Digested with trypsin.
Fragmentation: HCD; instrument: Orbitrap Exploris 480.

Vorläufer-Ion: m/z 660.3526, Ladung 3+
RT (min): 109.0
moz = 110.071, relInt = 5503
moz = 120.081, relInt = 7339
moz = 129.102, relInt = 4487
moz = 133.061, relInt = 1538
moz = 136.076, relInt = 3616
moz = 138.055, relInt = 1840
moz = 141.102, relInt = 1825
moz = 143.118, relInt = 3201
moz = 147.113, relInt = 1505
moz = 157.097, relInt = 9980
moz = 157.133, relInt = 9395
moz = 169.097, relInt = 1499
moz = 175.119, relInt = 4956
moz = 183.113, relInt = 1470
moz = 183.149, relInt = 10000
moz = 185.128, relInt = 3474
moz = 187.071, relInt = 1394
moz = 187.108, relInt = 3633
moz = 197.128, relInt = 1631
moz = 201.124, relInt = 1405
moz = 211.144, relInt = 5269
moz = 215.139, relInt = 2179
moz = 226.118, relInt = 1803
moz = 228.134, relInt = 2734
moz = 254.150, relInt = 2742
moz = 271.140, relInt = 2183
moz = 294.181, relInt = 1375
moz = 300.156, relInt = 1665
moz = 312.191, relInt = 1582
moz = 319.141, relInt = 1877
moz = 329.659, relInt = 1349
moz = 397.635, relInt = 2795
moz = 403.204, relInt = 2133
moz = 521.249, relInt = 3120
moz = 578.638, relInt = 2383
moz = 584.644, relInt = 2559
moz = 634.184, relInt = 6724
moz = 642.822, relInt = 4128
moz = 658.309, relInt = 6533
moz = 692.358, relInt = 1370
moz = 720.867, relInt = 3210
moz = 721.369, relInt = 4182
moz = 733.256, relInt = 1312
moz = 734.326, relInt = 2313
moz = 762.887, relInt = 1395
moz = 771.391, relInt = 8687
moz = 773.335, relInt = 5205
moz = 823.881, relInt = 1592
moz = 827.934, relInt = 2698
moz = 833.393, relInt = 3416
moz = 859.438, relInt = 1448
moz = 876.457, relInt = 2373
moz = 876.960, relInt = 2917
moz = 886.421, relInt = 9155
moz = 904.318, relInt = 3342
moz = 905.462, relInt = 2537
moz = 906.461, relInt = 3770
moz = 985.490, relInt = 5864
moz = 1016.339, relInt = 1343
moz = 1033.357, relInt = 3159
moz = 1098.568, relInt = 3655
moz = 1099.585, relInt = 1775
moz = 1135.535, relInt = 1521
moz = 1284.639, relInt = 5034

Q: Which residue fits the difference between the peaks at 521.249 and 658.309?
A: The spacing comes out at 137.060. That corresponds to histidine (H), residue mass 137.059.

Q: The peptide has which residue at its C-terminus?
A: R, arginine.

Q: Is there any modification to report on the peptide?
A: Yes, the peptide bears carbamidomethylation on C17.

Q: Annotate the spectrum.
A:
175.12	y1 +R
521.25	y4 +SC[+57.0215]V
658.31	y5 +H
329.66	y5²⁺
773.34	y6 +D
886.42	y7 +L
985.49	y8 +V
1098.57	y9 +L
1284.64	y11 +GE
642.82	y11²⁺
692.36	y12²⁺ +V
720.87	y13²⁺ +G
771.39	y14²⁺ +T
827.93	y15²⁺ +L
876.46	y16²⁺ +P
584.64	y16³⁺
157.10	b2 +VG
228.13	b3 +A
129.10	a2
141.10	internal AP-CO
169.10	internal AP
183.15	internal PL-CO
187.07	internal GE
197.13	internal LT-H2O
211.14	internal PL
215.14	internal LT
226.12	internal GAP
294.18	internal PLT-H2O
300.16	internal GEL
312.19	internal PLT
110.07	imm. H
721.37	y13²⁺ isotope
876.96	y16²⁺ isotope

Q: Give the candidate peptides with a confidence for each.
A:
#1 VGAPLTGVGELVLDHSC[+57.0215]VR (firm)